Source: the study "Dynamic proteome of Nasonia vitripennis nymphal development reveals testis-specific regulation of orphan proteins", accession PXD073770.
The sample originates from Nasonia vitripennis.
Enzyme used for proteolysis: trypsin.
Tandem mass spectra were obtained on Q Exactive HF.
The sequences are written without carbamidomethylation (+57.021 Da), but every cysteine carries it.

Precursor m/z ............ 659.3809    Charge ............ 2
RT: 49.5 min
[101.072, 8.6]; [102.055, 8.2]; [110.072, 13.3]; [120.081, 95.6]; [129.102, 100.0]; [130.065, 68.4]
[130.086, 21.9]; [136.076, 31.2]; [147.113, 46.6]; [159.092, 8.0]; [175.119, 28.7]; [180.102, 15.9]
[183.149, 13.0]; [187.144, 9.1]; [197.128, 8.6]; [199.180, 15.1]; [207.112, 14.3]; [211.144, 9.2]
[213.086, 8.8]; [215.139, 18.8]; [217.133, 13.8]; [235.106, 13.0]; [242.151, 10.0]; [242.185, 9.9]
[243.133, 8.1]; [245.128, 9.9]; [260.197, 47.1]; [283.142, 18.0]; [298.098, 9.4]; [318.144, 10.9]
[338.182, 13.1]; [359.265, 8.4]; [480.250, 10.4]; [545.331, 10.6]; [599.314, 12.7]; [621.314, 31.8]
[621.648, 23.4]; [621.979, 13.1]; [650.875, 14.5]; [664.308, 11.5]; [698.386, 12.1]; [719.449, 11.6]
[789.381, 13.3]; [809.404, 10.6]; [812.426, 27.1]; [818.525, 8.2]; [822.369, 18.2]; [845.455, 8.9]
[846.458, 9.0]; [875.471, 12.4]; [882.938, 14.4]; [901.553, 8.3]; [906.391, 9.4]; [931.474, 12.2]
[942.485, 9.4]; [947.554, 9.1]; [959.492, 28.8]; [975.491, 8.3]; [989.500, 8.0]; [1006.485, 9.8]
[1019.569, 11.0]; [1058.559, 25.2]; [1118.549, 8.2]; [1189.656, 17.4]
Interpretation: KGNAEVVNFVLK (confidence 99%)
PTMs: none | Chemical formula: C60H100N16O17 | Monoisotopic mass: 1316.7452 Da | Error: +1.5 ppm | Intensity explained: 44% | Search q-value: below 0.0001 | Source protein: Peptidase M14 domain-containing protein (A0A7M7QXF9) | Taxon: Nasonia vitripennis | Observed mass: 1316.747 Da
Matched peaks:
[101.072, 8.6] "?"; [102.055, 8.2] "immonium E"; [110.072, 13.3] "?"; [120.081, 95.6] "immonium F"; [129.102, 100.0] "y1-H2O"; [130.065, 68.4] "?"
[130.086, 21.9] "y1-NH3"; [136.076, 31.2] "?"; [147.113, 46.6] "y1"; [159.092, 8.0] "?"; [175.119, 28.7] "?"; [180.102, 15.9] "?"
[183.149, 13.0] "?"; [187.144, 9.1] "?"; [197.128, 8.6] "?"; [199.180, 15.1] "?"; [207.112, 14.3] "?"; [211.144, 9.2] "?"
[213.086, 8.8] "?"; [215.139, 18.8] "?"; [217.133, 13.8] "?"; [235.106, 13.0] "?"; [242.151, 10.0] "?"; [242.185, 9.9] "y2-H2O"
[243.133, 8.1] "?"; [245.128, 9.9] "?"; [260.197, 47.1] "y2"; [283.142, 18.0] "b3-NH3"; [298.098, 9.4] "?"; [318.144, 10.9] "?"
[338.182, 13.1] "?"; [359.265, 8.4] "y3"; [480.250, 10.4] "b9 2+"; [545.331, 10.6] "?"; [599.314, 12.7] "b6"; [621.314, 31.8] "?"
[621.648, 23.4] "?"; [621.979, 13.1] "?"; [650.875, 14.5] "?"; [664.308, 11.5] "?"; [698.386, 12.1] "b7"; [719.449, 11.6] "y6"
[789.381, 13.3] "?"; [809.404, 10.6] "?"; [812.426, 27.1] "b8"; [818.525, 8.2] "?"; [822.369, 18.2] "?"; [845.455, 8.9] "?"
[846.458, 9.0] "?"; [875.471, 12.4] "?"; [882.938, 14.4] "?"; [901.553, 8.3] "?"; [906.391, 9.4] "?"; [931.474, 12.2] "?"
[942.485, 9.4] "?"; [947.554, 9.1] "y8"; [959.492, 28.8] "b9"; [975.491, 8.3] "?"; [989.500, 8.0] "?"; [1006.485, 9.8] "?"
[1019.569, 11.0] "?"; [1058.559, 25.2] "b10"; [1118.549, 8.2] "?"; [1189.656, 17.4] "y11"